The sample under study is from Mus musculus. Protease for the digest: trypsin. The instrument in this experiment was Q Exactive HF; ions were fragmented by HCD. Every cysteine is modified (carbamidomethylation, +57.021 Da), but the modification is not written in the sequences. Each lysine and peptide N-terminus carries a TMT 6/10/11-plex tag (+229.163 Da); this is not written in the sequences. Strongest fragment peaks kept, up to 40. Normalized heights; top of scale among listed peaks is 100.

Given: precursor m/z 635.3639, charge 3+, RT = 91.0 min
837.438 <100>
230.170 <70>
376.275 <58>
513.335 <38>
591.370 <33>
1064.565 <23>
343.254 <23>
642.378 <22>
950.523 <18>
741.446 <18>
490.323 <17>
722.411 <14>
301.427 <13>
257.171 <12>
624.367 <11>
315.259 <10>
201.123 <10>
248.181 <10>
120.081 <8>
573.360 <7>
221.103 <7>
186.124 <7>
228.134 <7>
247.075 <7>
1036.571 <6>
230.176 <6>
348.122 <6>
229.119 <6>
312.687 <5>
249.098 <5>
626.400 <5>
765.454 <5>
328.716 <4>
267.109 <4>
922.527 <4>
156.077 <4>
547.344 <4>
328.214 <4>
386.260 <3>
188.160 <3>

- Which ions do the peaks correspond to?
  y1+ +K = 376.275 | y2+ +H = 513.335 | y2++ = 257.171 | y3+ +E = 642.378 | y4+ +V = 741.446 | b1+ +L = 343.254 | b2+ +F = 490.323 | b3+ +T = 591.370 | b4+ +M = 722.411 | b5+ +D = 837.438 | b6+ +L = 950.523 | b7+ +N = 1064.565 | y3-H2O+ = 624.367 | y3-H2O++ = 312.687 | b3-H2O+ = 573.360 | a1+ = 315.259 | a6+ = 922.527 | a7+ = 1036.571 | internal DL-CO = 201.123 | internal LN = 228.134 | internal DL = 229.119 | internal MD = 247.075 | internal EH-H2O = 249.098 | internal EH = 267.109 | internal TMD = 348.122 | imm(F) = 120.081 | whole tag = 230.170

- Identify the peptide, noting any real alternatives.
  LFTMDLNVVEHK
Probability: 0.99

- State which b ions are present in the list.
  b1, b2, b3, b4, b5, b6 and b7.